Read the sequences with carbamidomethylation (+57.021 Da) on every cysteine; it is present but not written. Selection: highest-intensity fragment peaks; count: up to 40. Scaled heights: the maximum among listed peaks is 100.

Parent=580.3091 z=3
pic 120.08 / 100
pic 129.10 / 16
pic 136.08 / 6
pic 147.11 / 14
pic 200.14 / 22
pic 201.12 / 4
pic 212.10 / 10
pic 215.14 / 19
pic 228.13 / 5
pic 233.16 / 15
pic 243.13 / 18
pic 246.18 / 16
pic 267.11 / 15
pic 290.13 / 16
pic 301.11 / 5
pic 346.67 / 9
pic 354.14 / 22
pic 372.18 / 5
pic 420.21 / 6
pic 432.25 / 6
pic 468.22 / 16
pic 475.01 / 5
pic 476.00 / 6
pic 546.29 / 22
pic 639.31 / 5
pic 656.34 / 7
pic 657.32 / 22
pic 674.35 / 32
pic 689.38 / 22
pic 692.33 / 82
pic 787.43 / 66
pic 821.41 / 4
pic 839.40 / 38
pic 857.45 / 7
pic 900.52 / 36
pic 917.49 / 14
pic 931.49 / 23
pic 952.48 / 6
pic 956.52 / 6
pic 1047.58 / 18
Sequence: HESPQIFIIQNGEVK (secure)
Chemical formula: C78H123N21O24
Precursor mass error: +0.3 ppm
Bond coverage: 11 of 14
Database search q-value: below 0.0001
From protein: Monothiol bacilliredoxin BrxC (brxC, P39914)
Protein positions: 76-90
Taxon: Bacillus subtilis
Precursor neutral mass: 1737.905 Da
Order not fixed by the main ion series: H1-E2, P4-Q5, G12-E13
Peaks accounted for:
* 120.08 = F immonium
* 129.10 = y1-H2O
* 147.11 = y1
* 246.18 = y2
* 267.11 = b2
* 290.13 = b5²⁺
* 301.11 = internal-NGE
* 346.67 = b6²⁺
* 354.14 = b3
* 420.21 = b7²⁺
* 432.25 = y4
* 546.29 = y5
* 656.34 = y6-H2O
* 657.32 = y6-NH3
* 674.35 = y6
* 692.33 = b6
* 787.43 = y7
* 839.40 = b7
* 900.52 = y8
* 952.48 = b8
* 1047.58 = y9

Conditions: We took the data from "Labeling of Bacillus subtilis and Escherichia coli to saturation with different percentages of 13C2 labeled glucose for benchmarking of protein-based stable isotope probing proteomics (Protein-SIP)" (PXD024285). Organisms in this study: Escherichia coli and Bacillus subtilis subsp. subtilis 6051-HGW. Recorded for this sample: strain: ATCC 6051; material: cells; medium: Bacillus minimal medium with glucose; treatment: glucose-2-13C labeling; dose: 0% 13C2 glucose (natural abundance). The peptides result from digestion with trypsin. Acquisition details: instrument Q Exactive Plus, fragmentation HCD.